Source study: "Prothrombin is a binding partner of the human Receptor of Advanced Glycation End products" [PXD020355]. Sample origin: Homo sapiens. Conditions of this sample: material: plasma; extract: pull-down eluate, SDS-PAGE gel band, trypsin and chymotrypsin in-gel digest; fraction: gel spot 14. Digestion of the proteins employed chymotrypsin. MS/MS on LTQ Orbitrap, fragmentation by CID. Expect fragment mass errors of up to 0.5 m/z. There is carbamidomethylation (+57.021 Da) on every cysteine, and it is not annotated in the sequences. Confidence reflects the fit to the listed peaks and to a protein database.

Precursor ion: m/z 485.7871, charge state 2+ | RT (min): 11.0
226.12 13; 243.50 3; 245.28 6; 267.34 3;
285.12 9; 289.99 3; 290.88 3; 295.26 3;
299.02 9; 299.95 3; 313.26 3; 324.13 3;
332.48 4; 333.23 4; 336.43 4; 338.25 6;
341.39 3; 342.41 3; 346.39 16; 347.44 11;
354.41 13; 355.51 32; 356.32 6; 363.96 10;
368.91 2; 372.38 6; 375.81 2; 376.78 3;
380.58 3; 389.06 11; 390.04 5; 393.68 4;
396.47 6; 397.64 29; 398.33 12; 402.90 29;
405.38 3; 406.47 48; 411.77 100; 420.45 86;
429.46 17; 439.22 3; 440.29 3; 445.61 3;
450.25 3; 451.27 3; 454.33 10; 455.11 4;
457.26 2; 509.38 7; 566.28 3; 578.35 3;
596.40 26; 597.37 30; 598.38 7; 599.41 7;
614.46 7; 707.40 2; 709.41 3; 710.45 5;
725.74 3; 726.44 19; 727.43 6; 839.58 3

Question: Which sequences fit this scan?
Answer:
#1 RKSPQELL (confident, 98%)

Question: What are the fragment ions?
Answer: y2 at 245.28; b2 at 285.12; b3 at 372.38; b5 at 597.37; b6 at 726.44; b6^2 at 363.96; b7 at 839.58; b7^2 at 420.45; b2-H2O at 267.34; b3-H2O at 354.41; b4-H2O at 451.27; b6-NH3 at 709.41; b5 iso1 at 598.38; b6 iso1 at 727.43

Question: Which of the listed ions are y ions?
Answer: y2.

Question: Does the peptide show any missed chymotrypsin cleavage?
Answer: The sequence shows 1: after L7.